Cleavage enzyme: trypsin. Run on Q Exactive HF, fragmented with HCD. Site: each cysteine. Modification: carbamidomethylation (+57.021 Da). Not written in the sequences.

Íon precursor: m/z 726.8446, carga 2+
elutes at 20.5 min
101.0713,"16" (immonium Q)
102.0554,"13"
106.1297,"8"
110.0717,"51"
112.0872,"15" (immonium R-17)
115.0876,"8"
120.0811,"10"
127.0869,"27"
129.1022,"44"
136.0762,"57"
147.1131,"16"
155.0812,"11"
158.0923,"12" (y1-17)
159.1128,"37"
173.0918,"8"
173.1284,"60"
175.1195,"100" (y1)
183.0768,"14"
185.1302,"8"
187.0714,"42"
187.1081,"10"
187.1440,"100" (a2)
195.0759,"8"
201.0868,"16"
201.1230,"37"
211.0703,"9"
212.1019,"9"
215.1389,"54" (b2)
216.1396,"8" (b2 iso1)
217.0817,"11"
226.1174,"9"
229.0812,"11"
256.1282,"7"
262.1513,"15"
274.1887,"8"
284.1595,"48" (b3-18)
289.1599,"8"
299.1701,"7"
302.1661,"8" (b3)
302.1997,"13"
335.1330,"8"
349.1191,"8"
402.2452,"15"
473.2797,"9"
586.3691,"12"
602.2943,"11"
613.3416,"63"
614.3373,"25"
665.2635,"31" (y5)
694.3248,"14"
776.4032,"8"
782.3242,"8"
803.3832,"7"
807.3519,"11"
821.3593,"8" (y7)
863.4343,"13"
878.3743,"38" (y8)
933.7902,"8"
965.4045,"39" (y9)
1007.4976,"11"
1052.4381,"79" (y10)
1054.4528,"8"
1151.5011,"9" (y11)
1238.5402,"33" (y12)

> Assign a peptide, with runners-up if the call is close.
  TLSVSSGGVSCQDR (99%)

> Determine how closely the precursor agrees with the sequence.
m/z calculated: 726.8410. Resulting error: +4.9 ppm.

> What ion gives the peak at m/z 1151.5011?
Peak m/z 1151.5011 -> y11: the last 11 residues (VSSGGVSCQDR), charge 1+.